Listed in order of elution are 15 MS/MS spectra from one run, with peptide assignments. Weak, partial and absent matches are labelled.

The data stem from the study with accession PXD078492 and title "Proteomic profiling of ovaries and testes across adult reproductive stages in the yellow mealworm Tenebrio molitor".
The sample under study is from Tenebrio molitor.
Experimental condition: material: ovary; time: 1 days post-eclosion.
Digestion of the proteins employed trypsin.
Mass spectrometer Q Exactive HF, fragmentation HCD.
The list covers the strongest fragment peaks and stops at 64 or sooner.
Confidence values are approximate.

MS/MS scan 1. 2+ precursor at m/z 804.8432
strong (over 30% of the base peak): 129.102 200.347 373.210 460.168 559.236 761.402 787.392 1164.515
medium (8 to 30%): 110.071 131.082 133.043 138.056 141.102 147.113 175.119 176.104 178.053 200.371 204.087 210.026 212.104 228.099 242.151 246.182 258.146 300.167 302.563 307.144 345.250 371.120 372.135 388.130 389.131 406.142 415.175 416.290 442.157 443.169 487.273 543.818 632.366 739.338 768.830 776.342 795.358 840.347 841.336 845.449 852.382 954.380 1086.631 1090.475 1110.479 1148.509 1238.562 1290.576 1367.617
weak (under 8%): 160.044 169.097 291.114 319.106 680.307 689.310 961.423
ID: APNC(+57.02)PLNC(+57.02)NTGTC(+57.02)K as its M+2 isotope (highly likely)
Modified residues: carbamidomethylation on C4, carbamidomethylation on C8 and carbamidomethylation on C13; Precursor neutral mass: 1607.672 Da (M+2 peak)
Annotated peaks: y1-H2O (129.102) | y10 (1164.515) | y1 (147.113) | y8 (954.380) | a2 (141.102) | y2 (307.144) | immonium C(cam) (133.043) | b4 (443.169) | a4 (415.175) | y6 (680.307) | b2 (169.097)

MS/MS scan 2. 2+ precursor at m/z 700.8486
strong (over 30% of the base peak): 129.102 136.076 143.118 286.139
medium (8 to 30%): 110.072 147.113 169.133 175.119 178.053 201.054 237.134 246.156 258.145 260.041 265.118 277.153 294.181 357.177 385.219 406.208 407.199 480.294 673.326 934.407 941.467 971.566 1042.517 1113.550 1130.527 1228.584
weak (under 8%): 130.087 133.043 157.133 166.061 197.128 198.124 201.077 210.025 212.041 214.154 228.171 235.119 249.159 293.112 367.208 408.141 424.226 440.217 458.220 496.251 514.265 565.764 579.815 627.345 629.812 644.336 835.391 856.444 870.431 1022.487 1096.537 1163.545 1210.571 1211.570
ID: VHC(+57.02)FGPGVQDGVK as its M+1 isotope (less likely)
Precursor neutral mass: 1399.683 Da (M+1 peak)
Annotated peaks: y1-H2O (129.102) | y1 (147.113) | b2 (237.134) | immonium H (110.072) | y2-H2O (228.171) | immonium C(cam) (133.043) | y1-NH3 (130.087) | y11 (1163.545) | y6-H2O (627.345) | y9 (856.444)

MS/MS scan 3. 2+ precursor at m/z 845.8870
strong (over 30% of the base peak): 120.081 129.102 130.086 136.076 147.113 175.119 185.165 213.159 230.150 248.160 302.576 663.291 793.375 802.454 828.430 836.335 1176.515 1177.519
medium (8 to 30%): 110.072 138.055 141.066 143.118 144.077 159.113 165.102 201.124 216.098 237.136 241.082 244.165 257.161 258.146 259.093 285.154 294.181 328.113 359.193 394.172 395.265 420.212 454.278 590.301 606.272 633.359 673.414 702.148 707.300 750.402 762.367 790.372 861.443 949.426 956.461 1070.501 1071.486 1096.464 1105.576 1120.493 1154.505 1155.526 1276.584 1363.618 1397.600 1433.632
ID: not identified
Precursor neutral mass: 1689.759 Da

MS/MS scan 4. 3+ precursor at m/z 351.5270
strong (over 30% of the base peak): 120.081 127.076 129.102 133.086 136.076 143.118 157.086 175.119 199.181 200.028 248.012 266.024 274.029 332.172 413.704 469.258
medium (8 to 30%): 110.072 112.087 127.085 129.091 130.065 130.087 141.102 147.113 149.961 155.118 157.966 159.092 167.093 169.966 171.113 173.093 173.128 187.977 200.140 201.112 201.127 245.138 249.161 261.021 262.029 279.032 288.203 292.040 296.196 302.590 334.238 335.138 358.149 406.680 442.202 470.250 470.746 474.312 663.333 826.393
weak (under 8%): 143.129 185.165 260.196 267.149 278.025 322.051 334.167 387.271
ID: IIYH(+57.02)FFR (highly likely)
Modified residues: carbamidomethylation on H4; Precursor neutral mass: 1051.559 Da
Annotated peaks: immonium F (120.081) | y4²⁺ (332.172) | y5²⁺ (413.704) | immonium Y (136.076) | y1 (175.119) | y3 (469.258) | a2 (199.181) | y4 (663.333) | y6²⁺ (470.250) | immonium H (110.072) | immonium R-NH3 (112.087) | y5 (826.393)

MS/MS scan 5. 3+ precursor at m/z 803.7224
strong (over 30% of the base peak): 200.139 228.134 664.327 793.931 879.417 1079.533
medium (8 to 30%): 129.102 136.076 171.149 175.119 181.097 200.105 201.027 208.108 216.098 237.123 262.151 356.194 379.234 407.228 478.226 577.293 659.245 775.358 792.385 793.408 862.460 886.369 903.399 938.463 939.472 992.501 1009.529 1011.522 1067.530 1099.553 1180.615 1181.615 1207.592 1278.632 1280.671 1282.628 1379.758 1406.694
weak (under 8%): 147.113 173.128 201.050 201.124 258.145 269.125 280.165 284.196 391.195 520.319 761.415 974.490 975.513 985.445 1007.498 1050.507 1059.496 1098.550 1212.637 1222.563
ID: NIQSSC(+57.02)NVVQAQSLSQSVSESR as its M+1 isotope (almost certain)
Modified residues: carbamidomethylation on C6; Precursor neutral mass: 2408.145 Da (M+1 peak)
Annotated peaks: y8 (879.417) | a2 (200.139) | y10 (1079.533) | y6 (664.327) | b2 (228.134) | y4 (478.226) | y2 (262.151) | y7 (792.385) | y9 (992.501) | y12 (1278.632) | b8 (903.399) | y1 (175.119) | y11 (1207.592) | y5 (577.293) | y7-NH3 (775.358) | y13 (1406.694) | b8-NH3 (886.369) | b3 (356.194) | QS internal (216.098) | y9-H2O (974.490) | SL-CO internal (173.128) | SL internal (201.124) | b9-NH3 (985.445) | y3 (391.195)

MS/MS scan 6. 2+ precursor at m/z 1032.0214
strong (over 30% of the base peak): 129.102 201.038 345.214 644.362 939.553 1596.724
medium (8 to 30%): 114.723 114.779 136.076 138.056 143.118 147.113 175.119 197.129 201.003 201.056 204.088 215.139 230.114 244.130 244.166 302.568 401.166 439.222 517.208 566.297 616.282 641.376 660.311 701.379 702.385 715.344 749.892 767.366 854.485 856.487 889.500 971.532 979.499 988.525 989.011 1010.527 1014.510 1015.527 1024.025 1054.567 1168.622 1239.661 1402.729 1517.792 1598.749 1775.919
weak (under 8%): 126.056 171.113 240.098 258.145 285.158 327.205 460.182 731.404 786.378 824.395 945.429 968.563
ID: SETTQLYANDPVVPTTPTK as its M+1 isotope (highly likely)
Modified residues: none; Precursor neutral mass: 2062.028 Da (M+1 peak)
Annotated peaks: y6 (644.362) | y9 (939.553) | y3 (345.214) | y1-H2O (129.102) | y18-NH3²⁺ (979.499) | immonium Y (136.076) | y12 (1239.661) | y13 (1402.729) | y1 (147.113) | y11 (1168.622) | y14-NH3²⁺ (749.892) | b4-H2O (401.166) | y3-H2O (327.205)

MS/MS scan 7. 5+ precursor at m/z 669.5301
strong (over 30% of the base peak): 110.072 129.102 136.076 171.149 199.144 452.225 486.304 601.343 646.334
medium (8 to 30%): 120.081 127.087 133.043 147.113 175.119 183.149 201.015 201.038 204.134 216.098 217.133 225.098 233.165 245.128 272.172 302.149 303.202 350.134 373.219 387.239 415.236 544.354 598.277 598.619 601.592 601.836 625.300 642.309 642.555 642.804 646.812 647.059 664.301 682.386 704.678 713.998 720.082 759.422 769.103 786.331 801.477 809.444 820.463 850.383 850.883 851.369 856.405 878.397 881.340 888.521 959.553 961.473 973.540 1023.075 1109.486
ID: HSQVPDVDKPISINYHDGHLEDSIC(+57.02)ITPR as its M+1 isotope (highly likely)
Modified residues: carbamidomethylation on C25; Precursor neutral mass: 3342.614 Da (M+1 peak)
Annotated peaks: y5 (646.334) | immonium H (110.072) | b4 (452.225) | y4 (486.304) | immonium Y (136.076) | y3 (373.219) | b8 (878.397) | b6 (664.301) | b2 (225.098) | immonium C(cam) (133.043) | y1 (175.119) | y2 (272.172) | y8 (961.473) | y6 (759.422)

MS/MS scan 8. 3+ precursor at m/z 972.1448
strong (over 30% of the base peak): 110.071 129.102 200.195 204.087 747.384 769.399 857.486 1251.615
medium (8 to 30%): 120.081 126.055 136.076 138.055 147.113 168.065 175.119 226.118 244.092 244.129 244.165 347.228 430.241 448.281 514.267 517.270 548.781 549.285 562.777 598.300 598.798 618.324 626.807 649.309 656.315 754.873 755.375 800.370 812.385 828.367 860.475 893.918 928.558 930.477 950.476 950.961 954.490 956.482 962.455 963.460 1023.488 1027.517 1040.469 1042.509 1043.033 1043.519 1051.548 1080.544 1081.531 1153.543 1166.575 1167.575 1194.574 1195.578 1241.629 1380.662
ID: LGPMEYHPQPVYSFVDGHPVQVGTTR as its M+3 isotope (about even) or LGPMEYHPQ(+0.98)PVYSFVDGHPVQVGTTR as its M+2 isotope (less likely)
The 1 Da shift has two readings: isotope or deamidation.
Precursor neutral mass: 2913.413 Da (M+3 peak)
Annotated peaks for the first candidate: y8 (857.486) | immonium H (110.071) | immonium Y (136.076) | y1 (175.119) | immonium F (120.081) | b7 (828.367) | y11 13C (1167.575) | y11 (1166.575) | y10-H2O²⁺ (517.270) | y10 (1051.548) | a7 (800.370)

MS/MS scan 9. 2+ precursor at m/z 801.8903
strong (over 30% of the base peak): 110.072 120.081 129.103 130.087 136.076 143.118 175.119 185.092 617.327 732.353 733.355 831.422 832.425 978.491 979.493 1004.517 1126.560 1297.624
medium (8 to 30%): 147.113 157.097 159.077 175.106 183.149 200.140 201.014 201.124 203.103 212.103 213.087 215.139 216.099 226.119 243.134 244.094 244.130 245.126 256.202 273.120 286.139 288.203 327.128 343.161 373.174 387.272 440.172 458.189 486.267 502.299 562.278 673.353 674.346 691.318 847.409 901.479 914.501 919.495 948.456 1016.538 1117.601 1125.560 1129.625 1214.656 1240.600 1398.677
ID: TTTGNFFVDDDVLR as its M+3 isotope (highly likely) or TTTGN(+0.98)FFVDDDVLR as its M+2 isotope (less likely)
The 1 Da shift has two readings: isotope or deamidation.
Modified residues: none; Precursor neutral mass: 1601.766 Da (M+3 peak)
Annotated peaks for the first candidate: y8 13C (979.493) | y7 13C (832.425) | y8 (978.491) | y7 (831.422) | immonium F (120.081) | y9 13C (1126.560) | y1 (175.119) | y6 13C (733.355) | y6 (732.353) | b2-H2O (185.092) | y5 (617.327) | y3 (387.272) | y4 (502.299) | TGN internal (273.120) | b2 (203.103) | y9 (1125.560) | b5-NH3 (458.189) | b3-H2O (286.139) | a2 (175.106) | b4-H2O (343.161) | y2 (288.203)

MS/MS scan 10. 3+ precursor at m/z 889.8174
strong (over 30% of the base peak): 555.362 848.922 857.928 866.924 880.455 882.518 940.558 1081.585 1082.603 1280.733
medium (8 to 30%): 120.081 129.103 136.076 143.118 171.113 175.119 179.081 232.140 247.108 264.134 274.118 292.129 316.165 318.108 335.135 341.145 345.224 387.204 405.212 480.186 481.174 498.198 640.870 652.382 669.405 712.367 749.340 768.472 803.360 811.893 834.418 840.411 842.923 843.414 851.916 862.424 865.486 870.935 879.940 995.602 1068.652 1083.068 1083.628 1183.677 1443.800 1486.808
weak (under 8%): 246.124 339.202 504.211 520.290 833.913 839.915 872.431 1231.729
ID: AVFSVPNEYLADKYKPLGVALTNR as its M+2 isotope (highly likely)
Modified residues: none; Precursor neutral mass: 2666.430 Da (M+2 peak)
Annotated peaks: y19²⁺ (1081.585) | y9 (940.558) | b4-H2O (387.204) | immonium Y (136.076) | b2 (171.113) | immonium F (120.081) | a2 (143.118) | y1 (175.119) | y10 (1068.652) | b4 (405.212)

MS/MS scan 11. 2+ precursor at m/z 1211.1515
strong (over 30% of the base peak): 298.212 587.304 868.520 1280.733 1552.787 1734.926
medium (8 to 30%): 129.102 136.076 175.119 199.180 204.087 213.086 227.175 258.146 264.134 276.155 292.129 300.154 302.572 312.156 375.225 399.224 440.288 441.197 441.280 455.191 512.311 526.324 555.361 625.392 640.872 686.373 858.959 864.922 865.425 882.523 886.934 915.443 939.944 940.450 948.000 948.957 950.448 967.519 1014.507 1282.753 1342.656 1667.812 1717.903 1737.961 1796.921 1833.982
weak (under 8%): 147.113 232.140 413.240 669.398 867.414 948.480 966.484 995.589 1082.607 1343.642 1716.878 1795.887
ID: LIAIDVKDPIAEQVNDVPDVEK as its M+1 isotope (almost certain)
Modified residues: none; Precursor neutral mass: 2420.288 Da (M+1 peak)
Annotated peaks: y5 (587.304) | b16 (1734.926) | b3 (298.212) | y14 (1552.787) | b8 (868.520) | y6 (686.373) | b2 (227.175) | y1-H2O (129.102) | a2 (199.180) | b16-NH3 (1717.903) | b5 (526.324) | AID internal (300.154) | b16-H2O²⁺ (858.959) | PDVE internal (441.197) | y15 (1667.812) | y8 (915.443) | AIDV internal (399.224) | y3 (375.225) | DP internal (213.086) | y17²⁺ (948.000) | y9 (1014.507) | b6 (625.392) | y12 (1342.656) | y2 (276.155) | b17 (1833.982) | DVP internal (312.156) | y2-H2O (258.146) | IAID internal (413.240) | y1 (147.113)

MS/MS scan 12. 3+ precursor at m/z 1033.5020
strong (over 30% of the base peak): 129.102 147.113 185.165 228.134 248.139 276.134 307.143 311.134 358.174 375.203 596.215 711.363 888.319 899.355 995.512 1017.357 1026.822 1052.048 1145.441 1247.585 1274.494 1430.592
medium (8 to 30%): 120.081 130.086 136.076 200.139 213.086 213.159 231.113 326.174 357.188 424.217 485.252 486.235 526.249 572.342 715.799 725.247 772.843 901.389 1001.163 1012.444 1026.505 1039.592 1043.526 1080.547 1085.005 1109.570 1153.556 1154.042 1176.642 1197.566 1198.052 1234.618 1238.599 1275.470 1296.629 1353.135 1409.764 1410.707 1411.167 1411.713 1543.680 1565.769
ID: QFVQVTSHGIVDQLLGVEKEYEC(+57.02)EC(+57.02)K as its M+3 isotope (almost certain)
Modified residues: carbamidomethylation on C23 and carbamidomethylation on C25; Precursor neutral mass: 3097.484 Da (M+3 peak)
Annotated peaks: y1-H2O (129.102) | precursor-NH3³⁺ (1026.822) | b3 (375.203) | b2 (276.134) | y11 (1430.592) | y2 (307.143) | a2 (248.139) | IV-CO internal (185.165) | VQ internal (228.134) | y4 (596.215) | y9 (1274.494) | y1 (147.113) | b3-NH3 (358.174) | y6 (888.319) | b13-H2O²⁺ (711.363) | y21²⁺ (1247.585) | y8 (1145.441) | y7 (1017.357) | immonium F (120.081) | b4-NH3 (486.235) | IV internal (213.159) | y12 (1543.680) | precursor-H2O³⁺ (1026.505) | immonium Y (136.076) | y11²⁺ (715.799) | y1-NH3 (130.086) | VQ-CO internal (200.139) | b4-H2O (485.252) | y24²⁺ (1410.707) | y19²⁺ (1153.556) | b3-H2O (357.188) | y5 (725.247) | y18²⁺ (1085.005) | y21-H2O²⁺ (1238.599) | b10-NH3 (1080.547)

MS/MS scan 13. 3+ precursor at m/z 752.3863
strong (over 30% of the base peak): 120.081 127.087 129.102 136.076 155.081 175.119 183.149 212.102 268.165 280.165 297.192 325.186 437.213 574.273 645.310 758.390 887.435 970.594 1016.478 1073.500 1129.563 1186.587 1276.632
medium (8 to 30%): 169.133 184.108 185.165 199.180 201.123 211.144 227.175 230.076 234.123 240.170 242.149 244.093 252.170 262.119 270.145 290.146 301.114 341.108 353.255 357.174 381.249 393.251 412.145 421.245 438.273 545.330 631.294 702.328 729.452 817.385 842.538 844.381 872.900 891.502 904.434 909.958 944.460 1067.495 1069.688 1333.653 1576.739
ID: (+57.02)-GPILLQDNAFIEELAHFDR (less likely) or GPILLQD(+57.02)NAFIEELAHFDR (less likely)
Localization is not certain.
Precursor neutral mass: 2254.137 Da
Annotated peaks for the first candidate: immonium F (120.081) | y8 (1016.478) | y9 (1129.563) | b3 (325.186) | y1 (175.119) | y5 (645.310) | y4 (574.273) | y10 (1276.632) | y3 (437.213) | y7 (887.435) | y6 (758.390) | PI-CO internal (183.149) | a3 (297.192) | b2 (212.102) | a2 (184.108) | DNA internal (301.114) | b4 (438.273) | IL-CO internal (199.180) | LQ internal (242.149) | PI internal (211.144) | IL internal (227.175) | y14-NH3²⁺ (844.381) | QD internal (244.093) | y2 (290.146) | LQD internal (357.174) | DN internal (230.076) | y13 (1576.739)

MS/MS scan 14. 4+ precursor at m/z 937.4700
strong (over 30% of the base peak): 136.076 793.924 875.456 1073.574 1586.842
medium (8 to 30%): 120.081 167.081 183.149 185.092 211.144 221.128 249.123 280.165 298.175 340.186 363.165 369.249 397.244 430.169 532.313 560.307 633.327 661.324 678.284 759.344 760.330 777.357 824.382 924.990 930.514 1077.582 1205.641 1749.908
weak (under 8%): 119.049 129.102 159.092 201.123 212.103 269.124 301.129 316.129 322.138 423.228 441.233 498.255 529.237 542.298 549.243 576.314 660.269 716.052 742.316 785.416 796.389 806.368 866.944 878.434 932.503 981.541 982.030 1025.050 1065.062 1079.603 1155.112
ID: TFNWEVPLETGYYPSLVYPNGLQFPTRPNFAK as its M+1 isotope (almost certain)
Modified residues: none; Precursor neutral mass: 3745.851 Da (M+1 peak)
Annotated peaks: immonium Y (136.076) | y14²⁺ (793.924) | y19²⁺ (1073.574) | y15²⁺ (875.456) | y14 (1586.842) | y8 (930.514) | PSL internal (298.175) | PSLV internal (397.244) | PSL-H2O internal (280.165) | PLE internal (340.186) | b6 (777.357) | b6-NH3 (760.330) | y9 (1077.582) | PSLVY internal (560.307) | a2 (221.128) | y16²⁺ (924.990) | PS internal (185.092) | b2 (249.123) | immonium F (120.081) | PL internal (211.144) | y10 (1205.641) | PL-CO internal (183.149) | y15 (1749.908) | b6-H2O (759.344) | PS-H2O internal (167.081) | b3 (363.165) | b5 (678.284) | NWE internal (430.169) | NW internal (301.129) | PLET internal (441.233) | y14-NH3²⁺ (785.416) | y18²⁺ (1025.050) | y5 (576.314) | y17²⁺ (981.541) | y1-H2O (129.102) | y20²⁺ (1155.112) | b4 (549.243) | y2-NH3 (201.123) | immonium W (159.092) | PLETG internal (498.255) | TGY internal (322.138) | y19-NH3²⁺ (1065.062) | PNG internal (269.124) | WE internal (316.129) | NWEV internal (529.237) | y19³⁺ (716.052) | PN internal (212.103) | y15-NH3²⁺ (866.944)

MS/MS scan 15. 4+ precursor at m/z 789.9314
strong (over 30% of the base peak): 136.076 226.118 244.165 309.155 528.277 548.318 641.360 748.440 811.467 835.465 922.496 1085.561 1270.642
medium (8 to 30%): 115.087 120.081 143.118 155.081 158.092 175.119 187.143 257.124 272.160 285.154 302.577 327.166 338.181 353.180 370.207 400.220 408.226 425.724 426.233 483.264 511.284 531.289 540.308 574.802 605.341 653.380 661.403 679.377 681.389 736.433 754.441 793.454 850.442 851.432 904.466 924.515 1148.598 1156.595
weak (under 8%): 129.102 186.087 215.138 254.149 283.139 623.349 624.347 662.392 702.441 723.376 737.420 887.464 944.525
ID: (+57.02)-TIQQLLGIPQTVGPVNGINAYSSSLPLYR (more likely than not)
Precursor neutral mass: 3155.696 Da
Annotated peaks: y8 (922.496) | y4 (548.318) | b5 (641.360) | y9 (1085.561) | immonium Y (136.076) | y7 (835.465) | b4 (528.277) | y6 (748.440) | b7 (811.467) | PQT-H2O internal (309.155) | y11 (1270.642) | PQ internal (226.118) | a2 (244.165) | b7-H2O (793.454) | b6 (754.441) | PQT internal (327.166) | y5 (661.403) | y10 (1156.595) | b3 (400.220) | QQ internal (257.124) | y1 (175.119) | b2 (272.160) | y1-NH3 (158.092) | PQTV internal (426.233) | IQQ internal (370.207) | GP internal (155.081) | y17²⁺ (904.466) | y2 (338.181) | b6-H2O (736.433) | NGI internal (285.154) | y4-NH3 (531.289) | b2-H2O (254.149) | b6-NH3 (737.420) | NA internal (186.087) | b5-H2O (623.349)